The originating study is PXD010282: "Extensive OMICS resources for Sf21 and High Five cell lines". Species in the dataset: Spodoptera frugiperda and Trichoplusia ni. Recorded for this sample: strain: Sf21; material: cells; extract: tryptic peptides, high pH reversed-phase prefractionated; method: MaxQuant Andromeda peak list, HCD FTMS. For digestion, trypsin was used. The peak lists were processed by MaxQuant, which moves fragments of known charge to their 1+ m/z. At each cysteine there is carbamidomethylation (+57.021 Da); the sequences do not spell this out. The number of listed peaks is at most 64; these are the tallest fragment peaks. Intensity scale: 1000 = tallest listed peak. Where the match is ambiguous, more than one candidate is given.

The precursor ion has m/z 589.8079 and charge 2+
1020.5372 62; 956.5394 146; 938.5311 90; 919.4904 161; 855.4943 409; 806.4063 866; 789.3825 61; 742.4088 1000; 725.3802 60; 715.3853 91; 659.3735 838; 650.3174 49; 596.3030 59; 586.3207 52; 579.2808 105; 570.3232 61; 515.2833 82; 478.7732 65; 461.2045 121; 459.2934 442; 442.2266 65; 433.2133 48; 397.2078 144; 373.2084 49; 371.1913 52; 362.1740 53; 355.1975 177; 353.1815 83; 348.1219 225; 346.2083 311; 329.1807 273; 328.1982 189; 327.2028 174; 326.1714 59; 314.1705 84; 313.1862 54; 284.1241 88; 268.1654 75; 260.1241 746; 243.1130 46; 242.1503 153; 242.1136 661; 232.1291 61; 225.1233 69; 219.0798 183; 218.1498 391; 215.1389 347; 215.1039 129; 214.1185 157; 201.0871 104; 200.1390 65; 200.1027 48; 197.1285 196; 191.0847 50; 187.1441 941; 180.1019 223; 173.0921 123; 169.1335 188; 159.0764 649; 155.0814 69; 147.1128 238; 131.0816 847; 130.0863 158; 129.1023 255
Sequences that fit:
1. SATLM(ox)AELQAK [almost certain, 99%]
Mods: oxidation on M5
Elemental formula: C49H87N13O18S
Share of listed intensity explained: 86%
Backbone bonds with an ion: 8 of 10
Precursor neutral mass: 1177.601 Da
Assignments:
- 129.1023: y1-H2O
- 130.0863: y1-NH3
- 131.0816: a2
- 147.1128: y1
- 155.0814: int AT-H2O
- 159.0764: b2
- 173.0921: int AT
- 187.1441: int TL-CO
- 191.0847: int M(ox)A-CO
- 197.1285: int TL-H2O
- 200.1027: int QA
- 200.1390: y2-H2O
- 201.0871: int AE
- 215.1389: int TL
- 218.1498: y2
- 219.0798: int M(ox)A
- 232.1291: a3
- 242.1136: b3-H2O
- 242.1503: int LQ
- 260.1241: b3
- 313.1862: int LQA
- 314.1705: int AEL
- 328.1982: y3-H2O
- 329.1807: y3-NH3
- 346.2083: y3
- 348.1219: int M(ox)AE
- 353.1815: int ELQ-H2O
- 355.1975: b4-H2O
- 362.1740: int TLM(ox)
- 371.1913: int ELQ
- 373.2084: b4
- 433.2133: int ATLM(ox)
- 442.2266: int AELQ
- 459.2934: y4
- 461.2045: int LM(ox)AE
- 570.3232: y5-H2O
- 659.3735: y6
- 742.4088: y7-CH4SO
- 789.3825: y7-NH3
- 806.4063: y7
- 855.4943: y8-CH4SO
- 919.4904: y8
- 956.5394: y9-CH4SO
- 1020.5372: y9